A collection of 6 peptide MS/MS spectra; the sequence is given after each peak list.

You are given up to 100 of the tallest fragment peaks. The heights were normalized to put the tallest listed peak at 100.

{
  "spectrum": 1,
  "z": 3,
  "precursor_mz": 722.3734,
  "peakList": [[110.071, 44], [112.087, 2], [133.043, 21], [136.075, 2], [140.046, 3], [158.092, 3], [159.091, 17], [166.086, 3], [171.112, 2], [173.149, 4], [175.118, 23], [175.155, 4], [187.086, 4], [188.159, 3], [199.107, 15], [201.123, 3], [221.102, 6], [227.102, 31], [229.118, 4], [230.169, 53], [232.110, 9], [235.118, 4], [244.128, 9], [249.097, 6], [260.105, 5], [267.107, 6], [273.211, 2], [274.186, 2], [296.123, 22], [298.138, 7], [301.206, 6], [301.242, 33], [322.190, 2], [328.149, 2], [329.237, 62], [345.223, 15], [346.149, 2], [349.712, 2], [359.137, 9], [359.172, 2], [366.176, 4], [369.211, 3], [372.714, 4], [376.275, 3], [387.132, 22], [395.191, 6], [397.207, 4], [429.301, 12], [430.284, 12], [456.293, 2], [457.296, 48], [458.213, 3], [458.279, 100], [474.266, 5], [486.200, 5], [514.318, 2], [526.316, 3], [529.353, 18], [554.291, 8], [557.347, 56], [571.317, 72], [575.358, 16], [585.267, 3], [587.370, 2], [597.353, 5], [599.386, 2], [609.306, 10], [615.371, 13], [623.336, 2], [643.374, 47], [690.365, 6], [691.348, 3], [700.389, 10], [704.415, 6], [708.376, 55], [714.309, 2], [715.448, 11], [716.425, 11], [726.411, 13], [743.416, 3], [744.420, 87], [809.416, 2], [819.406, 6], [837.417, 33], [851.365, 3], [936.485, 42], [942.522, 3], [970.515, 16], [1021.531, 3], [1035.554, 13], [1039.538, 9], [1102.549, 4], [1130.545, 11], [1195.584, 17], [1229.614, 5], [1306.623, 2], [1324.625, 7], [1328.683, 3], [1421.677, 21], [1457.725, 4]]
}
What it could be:
- (tmt)-AGVWTPEC(cam)VVEHPEAVR (99%)
Mods: a TMT 6/10/11-plex tag on the N-terminus and carbamidomethylation on C8; Matched intensity: 65%; Bonds covered: 15 of 16; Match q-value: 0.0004; Precursor neutral mass: 2164.098 Da
Peak identities: 175.12 (y1) | 274.19 (y2) | 345.22 (y3) | 474.27 (y4) | 571.32 (y5) | 708.38 (y6) | 837.42 (y7) | 936.49 (y8) | 1035.55 (y9) | 1195.58 (y10) | 1324.63 (y11) | 1421.68 (y12) | 301.21 (b1) | 457.30 (b3) | 643.37 (b4) | 744.42 (b5) | 970.52 (b7) | 1130.55 (b8) | 1229.61 (b9) | 1328.68 (b10) | 1457.73 (b11) | 158.09 (y1-NH3) | 554.29 (y5-NH3) | 690.37 (y6-H2O) | 691.35 (y6-NH3) | 819.41 (y7-H2O) | 1306.62 (y11-H2O) | 726.41 (b5-H2O) | 273.21 (a1) | 429.30 (a3) | 716.43 (a5) | 942.52 (a7) | 1102.55 (a8) | 171.11 (internal AV) | 199.11 (internal TP) | 201.12 (internal VE-CO) | 227.10 (internal PE) | 229.12 (internal VE) | 232.11 (internal C(cam)V-CO) | 235.12 (internal HP) | 249.10 (internal EH-H2O) | 260.11 (internal C(cam)V) | 267.11 (internal EH) | 298.14 (internal PEA) | 328.15 (internal TPE) | 359.17 (internal C(cam)VV) | 366.18 (internal VEH) | 387.13 (internal PEC(cam)) | 397.21 (internal PEAV) | 486.20 (internal PEC(cam)V) | 585.27 (internal PEC(cam)VV) | 714.31 (internal PEC(cam)VVE) | 110.07 (immonium H) | 112.09 (immonium R-NH3) | 133.04 (immonium C(cam)) | 159.09 (immonium W) | 230.17 (whole tag)

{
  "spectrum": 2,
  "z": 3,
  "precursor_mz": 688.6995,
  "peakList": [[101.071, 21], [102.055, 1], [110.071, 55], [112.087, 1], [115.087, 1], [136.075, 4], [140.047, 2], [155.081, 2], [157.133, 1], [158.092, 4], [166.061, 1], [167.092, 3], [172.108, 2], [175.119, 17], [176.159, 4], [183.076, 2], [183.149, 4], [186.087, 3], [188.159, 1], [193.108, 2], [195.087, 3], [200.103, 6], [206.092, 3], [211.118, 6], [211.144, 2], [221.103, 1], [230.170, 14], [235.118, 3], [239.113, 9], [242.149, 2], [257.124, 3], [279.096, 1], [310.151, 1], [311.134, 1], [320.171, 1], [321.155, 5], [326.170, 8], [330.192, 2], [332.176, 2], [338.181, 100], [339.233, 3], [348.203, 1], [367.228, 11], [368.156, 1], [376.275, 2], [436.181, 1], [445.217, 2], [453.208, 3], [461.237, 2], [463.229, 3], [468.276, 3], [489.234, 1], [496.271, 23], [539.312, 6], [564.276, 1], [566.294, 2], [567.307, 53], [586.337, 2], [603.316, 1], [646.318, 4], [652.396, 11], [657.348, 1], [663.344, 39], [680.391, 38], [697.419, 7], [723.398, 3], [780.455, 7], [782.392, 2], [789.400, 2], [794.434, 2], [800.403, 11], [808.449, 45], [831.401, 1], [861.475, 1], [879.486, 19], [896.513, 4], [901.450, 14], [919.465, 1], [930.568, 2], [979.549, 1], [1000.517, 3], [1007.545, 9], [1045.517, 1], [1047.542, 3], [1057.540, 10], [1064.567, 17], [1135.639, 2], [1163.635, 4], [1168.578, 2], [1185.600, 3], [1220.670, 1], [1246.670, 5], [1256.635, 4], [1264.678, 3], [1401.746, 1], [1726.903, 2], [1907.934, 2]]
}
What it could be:
- (tmt)-HEAIQAQGVTHPIDYR (99%)
Mods: a TMT 6/10/11-plex tag on the N-terminus; Matched intensity: 90%; Bonds covered: 15 of 15; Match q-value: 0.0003; Precursor neutral mass: 2063.077 Da
Peak identities: 175.12 (y1) | 338.18 (y2) | 453.21 (y3) | 566.29 (y4) | 663.34 (y5) | 332.18 (y5++) | 800.40 (y6) | 901.45 (y7) | 1000.52 (y8) | 1057.54 (y9) | 1185.60 (y10) | 1256.64 (y11) | 367.23 (b1) | 496.27 (b2) | 567.31 (b3) | 680.39 (b4) | 808.45 (b5) | 879.49 (b6) | 1007.55 (b7) | 1064.57 (b8) | 1163.64 (b9) | 1264.68 (b10) | 1401.75 (b11) | 1726.90 (b14) | 158.09 (y1-NH3) | 320.17 (y2-H2O) | 321.16 (y2-NH3) | 436.18 (y3-NH3) | 646.32 (y5-NH3) | 782.39 (y6-H2O) | 1168.58 (y10-NH3) | 861.48 (b6-H2O) | 1047.54 (b8-NH3) | 1246.67 (b10-H2O) | 339.23 (a1) | 468.28 (a2) | 539.31 (a3) | 652.40 (a4) | 780.46 (a5) | 979.55 (a7) | 1135.64 (a9) | 172.11 (internal QA-CO) | 183.15 (internal PI-CO) | 186.09 (internal QG) | 200.10 (internal QA) | 211.12 (internal TH-CO) | 211.14 (internal PI) | 221.10 (internal TH-H2O) | 235.12 (internal HP) | 239.11 (internal TH) | 242.15 (internal IQ) | 257.12 (internal AQG) | 279.10 (internal DY) | 326.17 (internal PID) | 348.20 (internal HPI) | 463.23 (internal HPID) | 489.23 (internal PIDY) | 101.07 (immonium Q) | 102.06 (immonium E) | 110.07 (immonium H) | 112.09 (immonium R-NH3) | 136.08 (immonium Y) | 230.17 (whole tag)

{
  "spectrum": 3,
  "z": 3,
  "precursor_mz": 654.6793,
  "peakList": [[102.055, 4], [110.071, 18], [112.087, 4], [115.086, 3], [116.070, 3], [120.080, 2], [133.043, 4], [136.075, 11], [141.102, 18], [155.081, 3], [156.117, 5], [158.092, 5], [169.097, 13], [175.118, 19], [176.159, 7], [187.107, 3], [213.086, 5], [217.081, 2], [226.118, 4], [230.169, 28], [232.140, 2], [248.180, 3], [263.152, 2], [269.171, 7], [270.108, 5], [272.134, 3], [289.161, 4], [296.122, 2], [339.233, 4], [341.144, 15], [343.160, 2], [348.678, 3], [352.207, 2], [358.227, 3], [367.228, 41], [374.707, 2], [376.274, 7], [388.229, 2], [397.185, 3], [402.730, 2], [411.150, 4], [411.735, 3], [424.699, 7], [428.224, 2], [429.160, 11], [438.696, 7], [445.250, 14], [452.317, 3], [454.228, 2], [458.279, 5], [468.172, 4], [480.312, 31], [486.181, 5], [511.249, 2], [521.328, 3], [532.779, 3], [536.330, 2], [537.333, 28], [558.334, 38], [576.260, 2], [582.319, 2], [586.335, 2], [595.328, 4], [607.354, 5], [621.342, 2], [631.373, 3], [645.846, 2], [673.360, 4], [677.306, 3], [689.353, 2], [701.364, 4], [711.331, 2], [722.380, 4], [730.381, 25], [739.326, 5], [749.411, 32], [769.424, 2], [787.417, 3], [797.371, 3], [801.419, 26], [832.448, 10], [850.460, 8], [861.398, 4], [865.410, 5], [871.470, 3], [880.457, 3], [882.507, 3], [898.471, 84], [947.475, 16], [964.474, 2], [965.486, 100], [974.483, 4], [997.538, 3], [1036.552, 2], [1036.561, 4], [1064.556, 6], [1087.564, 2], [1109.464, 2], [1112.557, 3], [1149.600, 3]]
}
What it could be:
- (tmt)-HIGPDTDVPAGDIGVGGR (99%)
Mods: a TMT 6/10/11-plex tag on the N-terminus; Matched intensity: 77%; Bonds covered: 16 of 17; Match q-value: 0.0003; Precursor neutral mass: 1961.016 Da
Peak identities: 175.12 (y1) | 232.14 (y2) | 289.16 (y3) | 388.23 (y4) | 445.25 (y5) | 558.33 (y6) | 673.36 (y7) | 730.38 (y8) | 801.42 (y9) | 898.47 (y10) | 997.54 (y11) | 1112.56 (y12) | 367.23 (b1) | 480.31 (b2) | 537.33 (b3) | 269.17 (b3++) | 749.41 (b5) | 850.46 (b6) | 965.49 (b7) | 1064.56 (b8) | 532.78 (b8++) | 158.09 (y1-NH3) | 272.13 (y3-NH3) | 428.22 (y5-NH3) | 880.46 (y10-H2O) | 832.45 (b6-H2O) | 947.48 (b7-H2O) | 339.23 (a1) | 452.32 (a2) | 1036.56 (a8) | 141.10 (internal PA-CO) | 155.08 (internal GP) | 169.10 (internal PA) | 213.09 (internal PD) | 217.08 (internal DT) | 226.12 (internal PAG) | 270.11 (internal GPD) | 341.14 (internal PAGD) | 343.16 (internal GDIG) | 429.16 (internal PDTD) | 454.23 (internal PAGDI) | 511.25 (internal PAGDIG) | 110.07 (immonium H) | 112.09 (immonium R-NH3) | 230.17 (whole tag)

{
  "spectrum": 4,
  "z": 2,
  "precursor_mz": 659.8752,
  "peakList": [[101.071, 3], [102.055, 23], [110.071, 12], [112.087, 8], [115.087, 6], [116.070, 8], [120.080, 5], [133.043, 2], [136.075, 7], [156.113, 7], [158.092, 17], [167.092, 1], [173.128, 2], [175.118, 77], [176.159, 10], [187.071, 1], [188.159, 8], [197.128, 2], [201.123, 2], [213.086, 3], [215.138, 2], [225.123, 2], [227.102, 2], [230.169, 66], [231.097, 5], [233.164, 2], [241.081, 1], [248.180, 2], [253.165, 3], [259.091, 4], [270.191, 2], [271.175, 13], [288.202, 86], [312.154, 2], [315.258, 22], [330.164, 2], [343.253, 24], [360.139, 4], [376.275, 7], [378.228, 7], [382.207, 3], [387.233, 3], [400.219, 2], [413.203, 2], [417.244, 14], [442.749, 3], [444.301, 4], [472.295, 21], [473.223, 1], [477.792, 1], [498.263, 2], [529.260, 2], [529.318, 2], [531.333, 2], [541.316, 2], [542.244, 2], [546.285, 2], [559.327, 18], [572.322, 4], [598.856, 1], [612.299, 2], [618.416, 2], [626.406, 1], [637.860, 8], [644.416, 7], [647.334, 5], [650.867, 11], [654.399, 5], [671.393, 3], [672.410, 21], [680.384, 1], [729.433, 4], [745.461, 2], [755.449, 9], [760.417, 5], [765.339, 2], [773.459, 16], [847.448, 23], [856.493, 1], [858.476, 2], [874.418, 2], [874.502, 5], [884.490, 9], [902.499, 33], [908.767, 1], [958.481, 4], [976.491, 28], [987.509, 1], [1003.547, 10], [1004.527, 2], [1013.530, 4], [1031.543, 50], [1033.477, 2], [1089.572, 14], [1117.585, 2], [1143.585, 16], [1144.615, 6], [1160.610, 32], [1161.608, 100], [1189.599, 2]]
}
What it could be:
- (tmt)-IESLTEELR (99%)
Mods: a TMT 6/10/11-plex tag on the N-terminus; Matched intensity: 68%; Bonds covered: 8 of 8; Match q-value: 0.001; Precursor neutral mass: 1317.736 Da
Peak identities: 175.12 (y1) | 288.20 (y2) | 417.24 (y3) | 546.29 (y4) | 647.33 (y5) | 760.42 (y6) | 847.45 (y7) | 976.49 (y8) | 343.25 (b1) | 472.30 (b2) | 559.33 (b3) | 672.41 (b4) | 773.46 (b5) | 902.50 (b6) | 1031.54 (b7) | 1144.62 (b8) | 158.09 (y1-NH3) | 270.19 (y2-H2O) | 271.18 (y2-NH3) | 400.22 (y3-NH3) | 529.26 (y4-NH3) | 958.48 (y8-H2O) | 541.32 (b3-H2O) | 654.40 (b4-H2O) | 755.45 (b5-H2O) | 884.49 (b6-H2O) | 1013.53 (b7-H2O) | 315.26 (a1) | 444.30 (a2) | 531.33 (a3) | 644.42 (a4) | 745.46 (a5) | 874.50 (a6) | 1003.55 (a7) | 650.87 (p-H2O++) | 173.13 (internal SL-CO) | 197.13 (internal LT-H2O) | 201.12 (internal SL) | 213.09 (internal TE-H2O) | 215.14 (internal LT) | 231.10 (internal TE) | 241.08 (internal EE-H2O) | 259.09 (internal EE) | 312.15 (internal ESL-H2O) | 330.16 (internal ESL) | 360.14 (internal TEE) | 473.22 (internal LTEE) | 102.06 (immonium E) | 112.09 (immonium R-NH3) | 230.17 (whole tag)

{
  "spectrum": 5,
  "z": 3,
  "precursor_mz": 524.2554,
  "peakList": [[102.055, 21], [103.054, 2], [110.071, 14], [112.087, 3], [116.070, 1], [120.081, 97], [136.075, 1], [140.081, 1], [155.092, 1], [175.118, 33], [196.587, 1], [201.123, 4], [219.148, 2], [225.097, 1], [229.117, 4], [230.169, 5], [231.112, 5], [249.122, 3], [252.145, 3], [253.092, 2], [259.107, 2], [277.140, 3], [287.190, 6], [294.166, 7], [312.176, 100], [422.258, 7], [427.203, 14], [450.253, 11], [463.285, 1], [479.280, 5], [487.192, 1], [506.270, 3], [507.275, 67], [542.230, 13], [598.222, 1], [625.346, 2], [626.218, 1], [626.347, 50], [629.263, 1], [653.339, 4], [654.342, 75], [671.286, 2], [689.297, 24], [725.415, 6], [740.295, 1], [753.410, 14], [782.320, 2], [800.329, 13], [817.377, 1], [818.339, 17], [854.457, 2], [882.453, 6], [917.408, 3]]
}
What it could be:
- (tmt)-GYGFVEFDDHR (99%)
Mods: a TMT 6/10/11-plex tag on the N-terminus; Matched intensity: 93%; Bonds covered: 10 of 10; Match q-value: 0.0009; Precursor neutral mass: 1569.744 Da
Peak identities: 175.12 (y1) | 312.18 (y2) | 427.20 (y3) | 542.23 (y4) | 689.30 (y5) | 818.34 (y6) | 917.41 (y7) | 287.19 (b1) | 450.25 (b2) | 507.28 (b3) | 654.34 (b4) | 753.41 (b5) | 882.45 (b6) | 294.17 (y2-H2O) | 671.29 (y5-H2O) | 800.33 (y6-H2O) | 422.26 (a2) | 479.28 (a3) | 626.35 (a4) | 725.42 (a5) | 854.46 (a6) | 201.12 (internal VE-CO) | 225.10 (internal DH-CO) | 229.12 (internal VE) | 253.09 (internal DH) | 102.06 (immonium E) | 110.07 (immonium H) | 112.09 (immonium R-NH3) | 120.08 (immonium F) | 136.08 (immonium Y) | 230.17 (whole tag)

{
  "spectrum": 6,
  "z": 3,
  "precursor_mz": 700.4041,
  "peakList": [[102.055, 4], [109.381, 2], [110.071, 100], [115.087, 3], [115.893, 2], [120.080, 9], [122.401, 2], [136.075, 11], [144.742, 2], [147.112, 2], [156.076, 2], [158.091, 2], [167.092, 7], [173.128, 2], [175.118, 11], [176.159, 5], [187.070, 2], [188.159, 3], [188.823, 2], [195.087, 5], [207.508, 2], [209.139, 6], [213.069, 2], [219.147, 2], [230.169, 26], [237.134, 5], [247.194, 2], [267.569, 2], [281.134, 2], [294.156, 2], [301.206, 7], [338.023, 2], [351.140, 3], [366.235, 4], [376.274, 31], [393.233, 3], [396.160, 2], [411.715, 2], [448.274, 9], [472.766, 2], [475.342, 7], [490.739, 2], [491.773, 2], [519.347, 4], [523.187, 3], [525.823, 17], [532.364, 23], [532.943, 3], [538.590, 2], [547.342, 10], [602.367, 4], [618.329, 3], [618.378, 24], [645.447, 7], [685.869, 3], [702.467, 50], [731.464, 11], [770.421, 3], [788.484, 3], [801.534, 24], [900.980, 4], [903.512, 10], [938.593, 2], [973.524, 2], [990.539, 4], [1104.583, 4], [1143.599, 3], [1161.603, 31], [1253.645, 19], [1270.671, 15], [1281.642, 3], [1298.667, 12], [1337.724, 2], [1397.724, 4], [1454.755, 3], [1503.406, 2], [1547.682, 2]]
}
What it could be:
- (tmt)-AFVAIGDSNGHVGLGVK(tmt) (99%)
Mods: a TMT 6/10/11-plex tag on the N-terminus and a TMT 6/10/11-plex tag on K17; Matched intensity: 74%; Bonds covered: 16 of 16; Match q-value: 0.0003; Precursor neutral mass: 2098.190 Da
Peak identities: 376.27 (y1) | 475.34 (y2) | 532.36 (y3) | 645.45 (y4) | 702.47 (y5) | 801.53 (y6) | 938.59 (y7) | 301.21 (b1) | 448.27 (b2) | 547.34 (b3) | 618.38 (b4) | 731.46 (b5) | 788.48 (b6) | 903.51 (b7) | 990.54 (b8) | 1104.58 (b9) | 1161.60 (b10) | 1298.67 (b11) | 1397.72 (b12) | 1454.76 (b13) | 1143.60 (b10-H2O) | 1281.64 (b11-NH3) | 519.35 (a3) | 1270.67 (a11) | 167.09 (internal GH-CO) | 195.09 (internal GH) | 209.14 (internal HV-CO) | 237.13 (internal HV) | 294.16 (internal GHV) | 396.16 (internal SNGH) | 110.07 (immonium H) | 120.08 (immonium F) | 230.17 (whole tag)

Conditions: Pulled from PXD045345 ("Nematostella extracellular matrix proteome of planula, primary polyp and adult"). Source organism: Nematostella vectensis. The digestion used trypsin. For these measurements the instrument was Q Exactive.